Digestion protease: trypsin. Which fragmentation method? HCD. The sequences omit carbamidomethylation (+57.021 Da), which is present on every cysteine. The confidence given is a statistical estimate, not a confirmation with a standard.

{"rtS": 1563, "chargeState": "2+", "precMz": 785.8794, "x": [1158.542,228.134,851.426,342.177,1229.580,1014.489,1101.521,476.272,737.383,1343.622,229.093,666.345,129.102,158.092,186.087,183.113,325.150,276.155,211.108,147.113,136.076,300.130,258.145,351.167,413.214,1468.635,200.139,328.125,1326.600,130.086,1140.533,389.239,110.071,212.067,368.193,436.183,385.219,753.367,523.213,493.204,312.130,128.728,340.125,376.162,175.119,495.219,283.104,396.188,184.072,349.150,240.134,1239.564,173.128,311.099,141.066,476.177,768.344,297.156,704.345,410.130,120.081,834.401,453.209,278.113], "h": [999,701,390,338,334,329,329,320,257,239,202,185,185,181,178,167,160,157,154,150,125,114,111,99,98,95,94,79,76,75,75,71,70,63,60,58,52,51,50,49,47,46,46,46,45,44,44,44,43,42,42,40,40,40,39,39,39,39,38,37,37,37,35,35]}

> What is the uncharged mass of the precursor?
Taking the proton mass 1.00728 off the m/z and then multiplying by 2 gives 1569.744 Da.

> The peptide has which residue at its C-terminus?
K (lysine).

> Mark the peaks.
y1 +K (147.113); y2 +E (276.155); y3 +I (389.239); y4 +S (476.272); y5 +W[Trp->Kynurenin] (666.345); y6 +A (737.383); y7 +N (851.426); y8 +Y (1014.489); y9 +S (1101.521); y10 +G (1158.542); y11 +A (1229.580); y12 +N (1343.622); b2 +LN (228.134); b3 +N (342.177); b4 +A (413.214); y1-H2O (129.102); y1-NH3 (130.086); y2-H2O (258.145); y7-NH3 (834.401); y10-H2O (1140.533); y12-NH3 (1326.600); b2-NH3 (211.108); b3-NH3 (325.150); b4-NH3 (396.188); b5-NH3 (453.209); a2 (200.139); a4 (385.219); internal-NA-CO (158.092); internal-NA (186.087); internal-NN (229.093); internal-YN (278.113); internal-NNA (300.130); internal-YNA (349.150); internal-NAW[Trp->Kynurenin] (376.162); internal-SYNA (436.183); immonium Y (136.076)

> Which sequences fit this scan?
LNNAGSYNAW[Trp->Kynurenin]SIEK (strong)

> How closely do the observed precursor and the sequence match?
The theoretical m/z is 785.8784, which gives an error of +1.2 ppm.

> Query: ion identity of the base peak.
What appears at m/z 1158.542 is y10, namely the last 10 residues (GSYNAWSIEK), charge 1+.